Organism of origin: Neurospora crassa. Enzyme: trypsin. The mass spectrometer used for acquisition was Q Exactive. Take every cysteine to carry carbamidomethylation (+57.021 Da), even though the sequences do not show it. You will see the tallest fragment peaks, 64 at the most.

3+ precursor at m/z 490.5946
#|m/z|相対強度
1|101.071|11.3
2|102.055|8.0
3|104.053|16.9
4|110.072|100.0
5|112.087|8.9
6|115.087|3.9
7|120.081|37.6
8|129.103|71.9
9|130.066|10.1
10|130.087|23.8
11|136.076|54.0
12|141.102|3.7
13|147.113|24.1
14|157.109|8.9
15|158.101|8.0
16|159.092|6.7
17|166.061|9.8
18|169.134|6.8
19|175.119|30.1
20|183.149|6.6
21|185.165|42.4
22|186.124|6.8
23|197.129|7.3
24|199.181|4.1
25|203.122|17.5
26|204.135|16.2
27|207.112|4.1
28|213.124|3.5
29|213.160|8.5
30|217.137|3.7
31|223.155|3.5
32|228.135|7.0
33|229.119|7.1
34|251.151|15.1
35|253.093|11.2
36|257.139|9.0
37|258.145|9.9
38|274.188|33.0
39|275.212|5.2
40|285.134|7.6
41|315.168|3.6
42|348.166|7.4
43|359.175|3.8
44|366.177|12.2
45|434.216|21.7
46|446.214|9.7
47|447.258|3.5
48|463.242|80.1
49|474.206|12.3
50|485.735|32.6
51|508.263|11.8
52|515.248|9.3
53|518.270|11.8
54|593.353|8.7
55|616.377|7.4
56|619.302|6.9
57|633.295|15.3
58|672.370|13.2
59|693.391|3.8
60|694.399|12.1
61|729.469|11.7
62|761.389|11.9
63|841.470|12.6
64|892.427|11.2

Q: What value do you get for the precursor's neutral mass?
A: First m/z − 1.00728, then × 3: 1468.762 Da.

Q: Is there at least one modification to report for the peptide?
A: Nope.

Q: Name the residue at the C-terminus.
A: The residue is lysine (K).

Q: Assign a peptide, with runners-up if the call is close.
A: VILDHMKDWQGK (0.90)

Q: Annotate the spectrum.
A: 110.072 [H immonium] | 129.103 [y1-H2O] | 185.165 [a2] | 147.113 [y1] | 130.087 [y1-NH3] | 104.053 [M immonium] | 204.135 [y2] | 633.295 [y5] | 366.177 [internal LDH] | 761.389 [y6] | 518.270 [y4] | 101.071 [Q immonium] | 892.427 [y7] | 515.248 [y8^2] | 213.160 [b2] | 186.124 [y2-H2O] | 159.092 [W immonium] | 315.168 [y3-NH3]

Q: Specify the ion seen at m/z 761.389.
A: The peak at m/z 761.389 is assigned to y6, which represents the last 6 residues (KDWQGK), charge 1+.

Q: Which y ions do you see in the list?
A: y1, y2, y4, y5, y6, y7 and y8.

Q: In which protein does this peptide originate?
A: Sco1 (NCU03177, Q7SEV5), residues 267 to 278.

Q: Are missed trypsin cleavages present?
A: The sequence shows 1: after K7.